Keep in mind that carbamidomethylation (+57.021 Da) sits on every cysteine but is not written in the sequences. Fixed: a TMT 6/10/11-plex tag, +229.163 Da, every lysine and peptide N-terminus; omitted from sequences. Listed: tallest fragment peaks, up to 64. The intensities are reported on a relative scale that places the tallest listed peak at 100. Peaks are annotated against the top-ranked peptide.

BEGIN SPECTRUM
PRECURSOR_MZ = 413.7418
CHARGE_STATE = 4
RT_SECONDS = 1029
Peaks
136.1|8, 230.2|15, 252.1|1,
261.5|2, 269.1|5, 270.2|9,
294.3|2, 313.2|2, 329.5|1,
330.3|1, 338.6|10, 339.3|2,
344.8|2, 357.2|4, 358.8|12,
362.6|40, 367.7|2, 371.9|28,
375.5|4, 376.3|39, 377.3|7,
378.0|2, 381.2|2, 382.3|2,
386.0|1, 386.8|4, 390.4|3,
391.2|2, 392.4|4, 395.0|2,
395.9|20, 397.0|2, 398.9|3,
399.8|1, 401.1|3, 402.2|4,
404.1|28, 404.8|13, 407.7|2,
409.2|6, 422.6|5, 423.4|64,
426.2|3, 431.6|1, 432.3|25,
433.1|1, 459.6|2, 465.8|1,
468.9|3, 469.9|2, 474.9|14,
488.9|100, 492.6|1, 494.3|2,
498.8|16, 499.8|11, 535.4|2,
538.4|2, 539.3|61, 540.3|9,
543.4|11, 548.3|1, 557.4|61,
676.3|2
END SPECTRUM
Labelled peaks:
488.9	b4++
423.4	b3++
539.3	y2+
557.4	b5++
376.3	y1+
371.9	b5+++
404.1	y4++
358.8	b2++
338.6	y3++
540.3	y2+ iso1
270.2	y2++ or y4+++
136.1	imm. Y
377.3	y1+ iso1
468.9	y5++
Candidates, best first:
1. KEEMHYK (secure, 99%)
Formula: C66[13C]12H125N14[15N]3O19S | Calculated mass: 1650.9372 Da | Precursor mass error: +0.5 ppm | Share of listed intensity explained: 63% | Protein: mRNA (2'-O-methyladenosine-N(6)-)-methyltransferase (PCIF1, Q9H4Z3) | Position in protein: 628-634 | Protein's organism: Homo sapiens | Precursor neutral mass: 1650.938 Da | Order not shown by the fragments: K1-E2

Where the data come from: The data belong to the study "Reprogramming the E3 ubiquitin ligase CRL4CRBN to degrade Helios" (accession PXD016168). The analysed material came from Homo sapiens. Conditions of this sample: run type: fraction series; strain: Jurkat; material: cells; health: T-cell acute lymphoblastic leukemia cell line; time: 4 hours; tmt channels: vehicle (DMSO) x3, ALV1 1 µM, ALV2 1 µM; fraction: 1. The protease here was trypsin. Spectra were acquired by CID fragmentation; the instrument was Orbitrap Fusion Lumos. The fragment scans are low resolution (about ±0.5 m/z).